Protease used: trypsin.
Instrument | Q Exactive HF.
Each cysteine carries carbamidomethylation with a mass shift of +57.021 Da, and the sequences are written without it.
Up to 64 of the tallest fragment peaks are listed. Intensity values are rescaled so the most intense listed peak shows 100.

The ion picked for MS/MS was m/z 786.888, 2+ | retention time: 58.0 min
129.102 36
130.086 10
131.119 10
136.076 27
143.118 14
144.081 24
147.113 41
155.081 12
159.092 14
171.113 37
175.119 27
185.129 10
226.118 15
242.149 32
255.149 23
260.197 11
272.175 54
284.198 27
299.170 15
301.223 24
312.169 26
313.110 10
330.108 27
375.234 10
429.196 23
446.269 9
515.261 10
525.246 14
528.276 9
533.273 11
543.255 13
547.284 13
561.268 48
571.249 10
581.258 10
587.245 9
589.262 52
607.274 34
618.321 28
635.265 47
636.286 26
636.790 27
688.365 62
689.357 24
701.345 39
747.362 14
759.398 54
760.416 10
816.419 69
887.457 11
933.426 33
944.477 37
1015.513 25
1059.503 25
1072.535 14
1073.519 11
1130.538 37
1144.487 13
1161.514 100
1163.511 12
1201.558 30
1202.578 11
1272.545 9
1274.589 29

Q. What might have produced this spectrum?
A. LGIQPMGEEASNQAK
How sure: 0.99
Also possible: none

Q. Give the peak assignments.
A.
147.113	y1 +K
547.284	y5
618.321	y6 +A
747.362	y7 +E
933.426	y9 +GE
1161.514	y11 +PM
581.258	y11²⁺
171.113	b2 +LG
284.198	b3 +I
129.102	y1-H2O
130.086	y1-NH3
1144.487	y11-NH3
1272.545	y12-NH3
636.286	y12-H2O²⁺
143.118	a2
299.170	internal GIQ
636.790	y12-H2O²⁺ 13C

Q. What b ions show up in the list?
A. b2 and b3.

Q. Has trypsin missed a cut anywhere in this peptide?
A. Missed sites: 0.